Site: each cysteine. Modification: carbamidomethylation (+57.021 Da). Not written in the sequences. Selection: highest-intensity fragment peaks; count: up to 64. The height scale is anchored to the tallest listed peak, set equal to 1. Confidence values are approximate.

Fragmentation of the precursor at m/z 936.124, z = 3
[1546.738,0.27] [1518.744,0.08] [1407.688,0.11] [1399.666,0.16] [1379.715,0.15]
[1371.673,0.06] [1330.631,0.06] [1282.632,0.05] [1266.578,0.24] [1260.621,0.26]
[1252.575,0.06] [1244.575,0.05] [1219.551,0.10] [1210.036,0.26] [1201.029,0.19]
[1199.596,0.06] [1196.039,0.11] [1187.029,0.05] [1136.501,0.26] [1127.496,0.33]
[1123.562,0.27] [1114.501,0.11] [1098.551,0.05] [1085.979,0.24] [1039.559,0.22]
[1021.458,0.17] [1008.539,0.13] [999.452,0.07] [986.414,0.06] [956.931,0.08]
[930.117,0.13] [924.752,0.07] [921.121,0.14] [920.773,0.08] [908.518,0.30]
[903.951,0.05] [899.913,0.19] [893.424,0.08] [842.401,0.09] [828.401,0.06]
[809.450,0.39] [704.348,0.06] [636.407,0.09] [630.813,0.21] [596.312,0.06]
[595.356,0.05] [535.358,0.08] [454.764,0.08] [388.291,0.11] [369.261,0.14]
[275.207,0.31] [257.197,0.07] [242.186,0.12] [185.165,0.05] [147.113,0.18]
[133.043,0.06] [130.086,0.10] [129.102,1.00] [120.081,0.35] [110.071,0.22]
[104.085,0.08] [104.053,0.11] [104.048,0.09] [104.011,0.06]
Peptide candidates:
1) LVRPEVDVMCT[Formyl]AFHDNEETFLKK - 0.85
Monoisotopic mass: 2805.3466 Da
Intensity explained: 85%
Cleavages seen: 17 of 22
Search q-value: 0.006
Protein match: Albumin (ALB, P02768)
Residues: 139-161
Species: Homo sapiens
Measured neutral mass: 2805.350 Da
Ion assignments: 104.05 imm. M | 110.07 imm. H | 120.08 imm. F | 129.10 y1-H2O | 130.09 y1-NH3 | 133.04 imm. C(cam) | 147.11 y1 | 185.17 a2 | 242.19 int(LK) | 257.20 y2-H2O | 275.21 y2 | 369.26 b3 | 388.29 y3 | 454.76 b8^2+ | 535.36 y4 | 595.36 b5 | 630.81 y10^2+ | 636.41 y5 | 704.35 y11^2+ | 809.45 b7 | 842.40 b14^2+ | 899.91 b15^2+ | 908.52 b8 | 930.12 precursor-H2O^3+ | 956.93 b16^2+ | 999.45 y16^2+ | 1008.54 y8 | 1021.46 b17^2+ | 1039.56 b9 | 1085.98 b18^2+ | 1123.56 y9 | 1127.50 b19-H2O^2+ | 1136.50 b19^2+ | 1199.60 b10 | 1201.03 b20-H2O^2+ | 1210.04 b20^2+ | 1219.55 y20^2+ | 1260.62 y10 | 1266.58 b21^2+ | 1330.63 b22^2+ | 1371.67 a12 | 1399.67 b12 | 1407.69 y11 | 1518.74 a13 | 1546.74 b13

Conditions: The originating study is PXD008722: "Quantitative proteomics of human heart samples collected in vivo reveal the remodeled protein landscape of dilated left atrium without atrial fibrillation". Organism: Homo sapiens. Conditions of this sample: material: right atrium biopsy; clinical group: mitral valve regurgitation; fraction: 9. Proteins were subjected to digestion with trypsin. MS2 spectra: HCD, acquired on Q Exactive.